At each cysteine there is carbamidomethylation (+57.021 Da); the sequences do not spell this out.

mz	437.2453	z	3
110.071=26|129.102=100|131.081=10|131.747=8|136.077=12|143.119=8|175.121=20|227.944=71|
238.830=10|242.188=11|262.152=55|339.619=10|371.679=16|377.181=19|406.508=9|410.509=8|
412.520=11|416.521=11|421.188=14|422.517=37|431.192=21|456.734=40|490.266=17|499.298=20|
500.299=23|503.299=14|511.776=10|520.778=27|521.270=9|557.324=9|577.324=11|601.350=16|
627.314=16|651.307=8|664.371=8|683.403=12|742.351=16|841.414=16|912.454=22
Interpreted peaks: {"175.121": "y(1) +R", "262.152": "y(2) +S", "377.181": "y(3) +N(deam)", "490.266": "y(4) +I", "627.314": "y(5) +H", "742.351": "y(6) +D", "371.679": "y(6)^2", "841.414": "y(7) +V", "912.454": "y(8) +A", "456.734": "y(8)^2", "520.778": "y(9)^2 +K", "577.324": "y(10)^2 +L", "683.403": "b(7)", "511.776": "y(9)-18^2", "129.102": "a(2)", "242.188": "a(3)", "110.071": "H immonium"}
Best hit: GVLKAVDHIN(deam)SR, probability 99%
Chemical formula: C56H96N18O18 | Monoisotopic mass: 1308.7150 Da | Mass error: -0.7 ppm | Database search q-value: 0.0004 | Organism: Mus musculus | Neutral mass: 1308.714 Da | Order not shown by the fragments: G1-V2

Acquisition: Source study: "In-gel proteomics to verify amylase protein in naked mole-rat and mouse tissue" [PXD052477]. Species listed for the study: Mus musculus and Heterocephalus glaber. Enzymatic digestion was performed using trypsin. Spectra were recorded on Orbitrap Exploris 480 using HCD fragmentation.